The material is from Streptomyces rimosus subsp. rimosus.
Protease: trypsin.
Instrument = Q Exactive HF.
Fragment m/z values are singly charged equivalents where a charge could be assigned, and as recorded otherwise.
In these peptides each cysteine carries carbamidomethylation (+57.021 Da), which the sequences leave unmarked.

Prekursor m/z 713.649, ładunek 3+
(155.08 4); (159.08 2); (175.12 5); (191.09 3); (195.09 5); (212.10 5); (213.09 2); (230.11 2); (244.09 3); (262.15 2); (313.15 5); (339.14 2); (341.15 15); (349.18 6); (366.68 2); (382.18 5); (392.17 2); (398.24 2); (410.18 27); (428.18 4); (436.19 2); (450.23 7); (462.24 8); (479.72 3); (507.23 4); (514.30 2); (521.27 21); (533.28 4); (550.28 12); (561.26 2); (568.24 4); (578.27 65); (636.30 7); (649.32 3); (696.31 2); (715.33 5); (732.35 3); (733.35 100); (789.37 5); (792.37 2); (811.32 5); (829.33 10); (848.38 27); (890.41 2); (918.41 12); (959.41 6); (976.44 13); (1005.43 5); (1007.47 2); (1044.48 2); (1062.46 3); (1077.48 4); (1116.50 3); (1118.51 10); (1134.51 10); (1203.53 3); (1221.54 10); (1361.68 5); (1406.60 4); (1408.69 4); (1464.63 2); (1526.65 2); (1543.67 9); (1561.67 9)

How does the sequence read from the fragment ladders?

The precursor at m/z 713.649, charge 3+, has a neutral mass of 2137.925 Da.

y fragments, read from the C-terminus, starting with one water and one proton (19.018):
y1 175.12: +156.10 = R
y2 262.15: +87.03 = S
y3 349.18: +87.03 = S
y4 450.23: +101.05 = T
y5 521.27: +71.04 = A
y6 636.30: +115.03 = D
y7 733.35: +97.05 = P
y8 848.38: +115.03 = D
y9 976.44: +128.06 = Q
y10 1077.48: +101.04 = T
y11 1134.51: +57.03 = G
y12 1221.54: +87.03 = S
y? 1464.63: +243.09 = a gap consistent with D + Q, or E + N, or G + W
y? 1561.67: +97.04 = P
Subtract the last y ion from the whole peptide (MH+): 577.26 = residues left unassigned

b series from the N-terminal end, starting value H+ (1.007):
b2 195.09: +194.08 = a gap consistent with G + H
b4 339.14: +144.05 = a gap consistent with G + S
b5 410.18: +71.04 = A
b6 507.23: +97.05 = P
b7 578.27: +71.04 = A
b9 732.35: +154.08 = a gap consistent with G + P
b10 789.37: +57.02 = G
b11 918.41: +129.04 = E
b12 1005.43: +87.02 = S
b13 1062.46: +57.03 = G
b? 1406.60: +344.14 = residues left unassigned

The complement of y 1464.63 lies 57.04 from b 732.35: G

From these steps alone: [194.08][144.05]APAPGGESGTQDPDATSSR.

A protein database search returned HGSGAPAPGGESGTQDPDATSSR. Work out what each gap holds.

The gap of 194.08 is HG, calculated 194.080.
The gap of 144.05 is SG, calculated 144.053.
The whole peptide comes to 2137.926 Da, against 2137.925 measured.

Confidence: 99%
Interpreted peaks: 175.12 -> y1+ +R; 262.15 -> y2+ +S; 349.18 -> y3+ +S; 450.23 -> y4+ +T; 521.27 -> y5+ +A; 636.30 -> y6+ +D; 733.35 -> y7+ +P; 848.38 -> y8+ +D; 976.44 -> y9+ +Q; 1077.48 -> y10+ +T; 1134.51 -> y11+ +G; 1221.54 -> y12+ +S; 1464.63 -> y15+ +GGE; 1561.67 -> y16+ +P; 195.09 -> b2+ +HG; 339.14 -> b4+ +SG; 410.18 -> b5+ +A; 507.23 -> b6+ +P; 578.27 -> b7+ +A; 732.35 -> b9+ +PG; 366.68 -> b9++; 789.37 -> b10+ +G; 918.41 -> b11+ +E; 1005.43 -> b12+ +S; 1062.46 -> b13+ +G; 1406.60 -> b16+ +TQD; 959.41 -> y9-NH3+; 479.72 -> y9-H2O++; 1116.50 -> y11-H2O+; 1203.53 -> y12-H2O+; 1543.67 -> y16-H2O+; 392.17 -> b5-H2O+; 382.18 -> a5+; 550.28 -> a7+; 890.41 -> a11+; 155.08 -> PG internal; 159.08 -> GT internal; 212.10 -> PGG internal; 213.09 -> DP internal; 230.11 -> TQ internal; 244.09 -> QD internal; 313.15 -> SGAP internal; 341.15 -> QDP internal; 428.18 -> PGGES internal